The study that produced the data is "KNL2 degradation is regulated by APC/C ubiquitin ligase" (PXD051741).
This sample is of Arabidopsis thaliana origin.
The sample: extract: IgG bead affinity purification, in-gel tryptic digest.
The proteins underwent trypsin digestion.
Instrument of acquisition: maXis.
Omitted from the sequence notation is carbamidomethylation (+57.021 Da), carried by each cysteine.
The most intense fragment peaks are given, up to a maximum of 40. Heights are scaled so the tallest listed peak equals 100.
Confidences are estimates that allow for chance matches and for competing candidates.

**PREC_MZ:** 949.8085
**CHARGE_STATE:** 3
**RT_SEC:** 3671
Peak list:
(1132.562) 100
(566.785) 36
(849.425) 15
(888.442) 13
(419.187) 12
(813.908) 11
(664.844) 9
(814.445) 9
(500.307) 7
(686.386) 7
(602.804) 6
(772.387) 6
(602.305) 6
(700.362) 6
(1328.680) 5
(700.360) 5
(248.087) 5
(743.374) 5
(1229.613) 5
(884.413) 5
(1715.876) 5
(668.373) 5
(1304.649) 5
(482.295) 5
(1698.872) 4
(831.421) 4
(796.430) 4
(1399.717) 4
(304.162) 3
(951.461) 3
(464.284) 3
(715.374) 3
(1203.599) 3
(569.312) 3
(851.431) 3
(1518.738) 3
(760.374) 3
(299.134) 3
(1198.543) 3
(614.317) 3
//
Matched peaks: 304.162: y2, 419.187: y3, 831.421: y7, 888.442: y8, 1132.562: y10, 566.785: y10(2+), 1203.599: y11, 602.305: y11(2+), 1304.649: y12, 760.374: y15(2+), 500.307: b5, 686.386: b6, 814.445: b7, 1229.613: b11, 1328.680: b12, 1399.717: b13, 482.295: b5-18, 668.373: b6-18, 796.430: b7-18, 602.804: y11(2+)+i
Sequence: VTVSLWQGETQVASGTAPFGGEIIDER
Match probability: 99%
Also possible: none
Mods: none
Theoretical neutral mass: 2846.4087 Da
Mass error: -1.7 ppm
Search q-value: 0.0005
Species: Escherichia coli
Measured neutral mass: 2846.404 Da